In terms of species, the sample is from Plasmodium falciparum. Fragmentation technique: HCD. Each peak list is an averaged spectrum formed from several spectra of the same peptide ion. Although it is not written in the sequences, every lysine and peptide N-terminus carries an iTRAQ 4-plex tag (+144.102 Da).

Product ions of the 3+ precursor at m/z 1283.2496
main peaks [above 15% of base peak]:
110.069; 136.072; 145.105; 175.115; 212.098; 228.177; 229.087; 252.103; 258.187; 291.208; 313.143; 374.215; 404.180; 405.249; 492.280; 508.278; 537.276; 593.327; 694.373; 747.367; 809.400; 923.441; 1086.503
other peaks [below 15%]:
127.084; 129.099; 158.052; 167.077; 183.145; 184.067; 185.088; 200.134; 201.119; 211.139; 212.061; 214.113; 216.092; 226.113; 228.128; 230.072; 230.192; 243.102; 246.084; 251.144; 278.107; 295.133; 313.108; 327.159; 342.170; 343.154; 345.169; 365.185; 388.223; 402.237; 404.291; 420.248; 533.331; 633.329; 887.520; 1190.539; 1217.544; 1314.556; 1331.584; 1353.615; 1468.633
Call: LDYPNTNNNYNNINDLDDIHNMYNDTTSNK
Confidence: confident, 99%
Elemental formula: C156[13C]6H243N45[15N]2O60S | Matched intensity: 74% | Order taken from the database: D2-P4, T6-N9, N11-I19
Explained peaks: 110.069 Imm-H | 136.072 Imm-Y | 145.105 tag ion | 200.134 NI-CO internal | 212.098 PN internal | 216.092 NT internal | 228.128 NI internal | 229.087 NN internal | 230.072 ND internal | 230.192 a1 | 246.084 NM internal | 251.144 IH internal | 252.103 HN internal | 258.187 b1 | 278.107 NY internal | 291.208 y1 | 295.133 PNT-H2O internal | 313.143 PNT internal | 342.170 NNI internal | 343.154 IND internal | 365.185 IHN internal | 388.223 y2-NH3 | 405.249 y2 | 492.280 y3 | 508.278 a3 | 593.327 y4 | 633.329 b4 | 694.373 y5 | 747.367 b5 | 809.400 y6 | 923.441 y7 | 1086.503 y8 | 1190.539 b9 | 1217.544 y9 | 1314.556 y10-NH3 | 1331.584 y10 | 1353.615 b10 | 1468.633 y11